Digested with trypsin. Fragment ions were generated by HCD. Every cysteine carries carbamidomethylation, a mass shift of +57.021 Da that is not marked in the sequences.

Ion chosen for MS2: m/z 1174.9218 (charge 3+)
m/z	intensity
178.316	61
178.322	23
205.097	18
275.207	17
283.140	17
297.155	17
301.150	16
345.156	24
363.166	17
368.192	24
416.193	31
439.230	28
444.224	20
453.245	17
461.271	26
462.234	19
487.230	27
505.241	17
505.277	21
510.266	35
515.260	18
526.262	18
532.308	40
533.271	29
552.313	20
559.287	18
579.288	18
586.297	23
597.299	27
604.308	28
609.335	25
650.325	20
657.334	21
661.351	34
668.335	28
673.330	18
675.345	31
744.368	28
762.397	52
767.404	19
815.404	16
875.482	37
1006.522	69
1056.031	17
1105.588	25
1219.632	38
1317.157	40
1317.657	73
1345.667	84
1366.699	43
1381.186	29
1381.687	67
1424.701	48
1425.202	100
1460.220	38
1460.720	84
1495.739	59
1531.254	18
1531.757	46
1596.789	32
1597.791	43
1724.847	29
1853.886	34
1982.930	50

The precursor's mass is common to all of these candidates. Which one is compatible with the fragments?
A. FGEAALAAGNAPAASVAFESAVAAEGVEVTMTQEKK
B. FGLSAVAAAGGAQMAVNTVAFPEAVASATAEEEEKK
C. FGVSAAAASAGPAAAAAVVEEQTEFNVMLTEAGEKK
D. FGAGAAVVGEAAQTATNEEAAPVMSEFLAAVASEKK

Answer: C (FGVSAAAASAGPAAAAAVVEEQTEFNVMLTEAGEKK). b and y ions matched to peaks: 3 for A, 2 for B, 26 for C and 3 for D.

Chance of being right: 99%
Marked peaks: {"275.207": "y2+", "461.271": "y4+", "532.308": "y5+", "661.351": "y6+", "762.397": "y7+", "875.482": "y8+", "1006.522": "y9+", "1105.588": "y10+", "1219.632": "y11+", "1366.699": "y12+", "1495.739": "y13+", "1596.789": "y14+", "1724.847": "y15+", "1853.886": "y16+", "1982.930": "y17+", "1317.157": "y25++", "1345.667": "y26++", "1381.186": "y27++", "1424.701": "y28++", "1460.220": "y29++", "1531.254": "y31++", "205.097": "b2+", "462.234": "b5+", "533.271": "b6+", "604.308": "b7+", "675.345": "b8+", "444.224": "b5-H2O+", "515.260": "b6-H2O+", "586.297": "b7-H2O+", "657.334": "b8-H2O+", "744.368": "b9-H2O+", "815.404": "b10-H2O+", "505.277": "a6+", "297.155": "internal AGPA", "301.150": "internal SAAA", "345.156": "internal NVM", "453.245": "internal PAAAAA", "1317.657": "y25++ isotope", "1381.687": "y27++ isotope", "1425.202": "y28++ isotope", "1460.720": "y29++ isotope", "1531.757": "y31++ isotope", "1597.791": "y14+ isotope"}